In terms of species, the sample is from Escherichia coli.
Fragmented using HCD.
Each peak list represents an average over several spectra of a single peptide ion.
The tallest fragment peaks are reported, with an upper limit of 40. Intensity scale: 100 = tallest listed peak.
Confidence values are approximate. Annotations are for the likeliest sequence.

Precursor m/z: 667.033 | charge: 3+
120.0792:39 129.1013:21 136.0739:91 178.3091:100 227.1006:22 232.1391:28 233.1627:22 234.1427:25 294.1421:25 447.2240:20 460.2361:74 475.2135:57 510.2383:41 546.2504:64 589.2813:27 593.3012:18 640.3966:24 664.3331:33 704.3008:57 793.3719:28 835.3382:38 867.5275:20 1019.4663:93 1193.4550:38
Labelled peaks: {"232.1391": "y2", "593.3012": "y5", "664.3331": "y6", "793.3719": "y7", "1019.4663": "y9", "510.2383": "y9^2", "640.3966": "b6", "867.5275": "b8", "129.1013": "a2", "447.2240": "internal EAFV", "120.0792": "imm. F"}
Best hit: GVKLELINLPEEAFVDGR [good]
Modified residues: none; Molecular formula: C90H147N23O28; Intensity explained: 36%; Order not shown by the fragments: G1-L6, I7-N8, P10-E11, F14-D16, G17-R18